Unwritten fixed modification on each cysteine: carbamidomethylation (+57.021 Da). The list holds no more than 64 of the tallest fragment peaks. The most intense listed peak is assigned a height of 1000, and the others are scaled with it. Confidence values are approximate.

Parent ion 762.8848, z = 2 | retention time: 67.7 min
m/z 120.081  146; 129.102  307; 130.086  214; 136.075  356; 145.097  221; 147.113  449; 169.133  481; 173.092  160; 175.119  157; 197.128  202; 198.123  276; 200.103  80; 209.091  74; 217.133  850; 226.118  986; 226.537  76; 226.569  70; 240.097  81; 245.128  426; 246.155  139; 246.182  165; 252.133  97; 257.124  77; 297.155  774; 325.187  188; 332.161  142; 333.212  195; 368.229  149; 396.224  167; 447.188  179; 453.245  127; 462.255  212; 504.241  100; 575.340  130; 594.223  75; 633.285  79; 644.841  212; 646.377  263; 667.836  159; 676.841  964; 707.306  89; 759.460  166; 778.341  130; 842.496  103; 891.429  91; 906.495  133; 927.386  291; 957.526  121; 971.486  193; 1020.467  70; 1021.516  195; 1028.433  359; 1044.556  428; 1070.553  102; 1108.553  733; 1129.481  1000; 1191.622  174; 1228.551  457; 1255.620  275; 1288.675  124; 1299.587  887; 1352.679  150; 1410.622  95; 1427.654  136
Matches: {"ATPFSDM(+15.99)IAIESVK": "more likely than not, 75%", "ATPFSDM(+15.99)LAIESVK": "less likely, 25%"}
The sequence fits with Ile and with Leu.
Precursor neutral mass: 1523.755 Da
Annotation under the best match: y1 147.113, y2 246.182, y3 333.212, y4 462.255, y5 575.340, y6 646.377, y7 759.460, y8 906.495, y9 1021.516, y10 1108.553, y11 1255.620, y12 1352.679, y12(2+) 676.841, b2 173.092, b5 504.241, y1-H2O 129.102, y1-NH3 130.086, y8-CH4SO 842.496, y9-CH4SO 957.526, y10-CH4SO 1044.556, y11-CH4SO 1191.622, y12-CH4SO 1288.675, y12-CH4SO(2+) 644.841, y12-H2O(2+) 667.836, b3-H2O 252.133, a2 145.097, int(PFS) 332.161, int(PFSD) 447.188, int(PFSDM(+15.99)) 594.223, int(PFSDM(+15.99)I) 707.306, imm(F) 120.081

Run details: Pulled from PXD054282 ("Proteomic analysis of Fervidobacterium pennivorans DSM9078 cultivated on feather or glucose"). The biological source of the sample is Fervidobacterium pennivorans DSM 9078. Conditions of this sample: strain: DSM 9078; genome: CP003260. Proteins were proteolysed with trypsin. Instrument = Orbitrap Exploris 480.